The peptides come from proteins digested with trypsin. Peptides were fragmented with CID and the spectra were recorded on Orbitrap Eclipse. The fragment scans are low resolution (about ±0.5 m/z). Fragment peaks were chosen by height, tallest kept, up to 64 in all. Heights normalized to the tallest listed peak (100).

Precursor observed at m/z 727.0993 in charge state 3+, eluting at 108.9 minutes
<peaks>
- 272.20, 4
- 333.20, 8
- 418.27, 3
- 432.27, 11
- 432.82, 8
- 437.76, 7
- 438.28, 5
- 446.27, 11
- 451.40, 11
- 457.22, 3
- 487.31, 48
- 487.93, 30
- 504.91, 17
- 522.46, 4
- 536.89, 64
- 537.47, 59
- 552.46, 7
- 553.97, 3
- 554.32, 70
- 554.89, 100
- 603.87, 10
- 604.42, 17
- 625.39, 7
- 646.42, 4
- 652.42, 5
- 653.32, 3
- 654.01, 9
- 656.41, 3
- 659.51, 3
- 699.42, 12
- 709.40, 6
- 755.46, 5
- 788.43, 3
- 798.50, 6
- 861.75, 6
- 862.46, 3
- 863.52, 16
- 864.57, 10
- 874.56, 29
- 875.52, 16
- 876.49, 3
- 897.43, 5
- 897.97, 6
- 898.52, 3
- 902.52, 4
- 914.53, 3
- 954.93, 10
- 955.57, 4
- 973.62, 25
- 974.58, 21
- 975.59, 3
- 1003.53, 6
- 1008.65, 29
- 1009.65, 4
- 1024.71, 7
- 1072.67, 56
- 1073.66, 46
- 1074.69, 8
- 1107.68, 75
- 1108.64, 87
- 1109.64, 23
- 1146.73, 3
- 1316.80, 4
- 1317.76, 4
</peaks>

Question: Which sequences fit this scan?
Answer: (+304.21)-ILDLDVVPFPNPIGLPR
Confidence: 99%

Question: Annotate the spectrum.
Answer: 272.20 [y2] | 418.27 [b1] | 432.27 [y8²⁺] | 487.31 [b6²⁺] | 536.89 [b7²⁺] | 554.32 [y10²⁺] | 603.87 [y11²⁺] | 646.42 [b3] | 652.42 [y6] | 755.46 [b11-H2O²⁺] | 863.52 [y8] | 864.57 [y8 iso1] | 874.56 [b5] | 875.52 [b5 iso1] | 897.97 [b14²⁺] | 954.93 [b15²⁺] | 955.57 [b6-H2O] | 973.62 [b6] | 1072.67 [b7] | 1073.66 [b7 iso1] | 1107.68 [y10] | 1316.80 [b9]

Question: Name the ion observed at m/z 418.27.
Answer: You are looking at b1 at m/z 418.27, which corresponds to the first residue (I), charge 1+.

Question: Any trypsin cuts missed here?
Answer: None were missed.

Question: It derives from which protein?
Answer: SalK (KY5_6336c, A0A291QIP6), residues 266 to 282.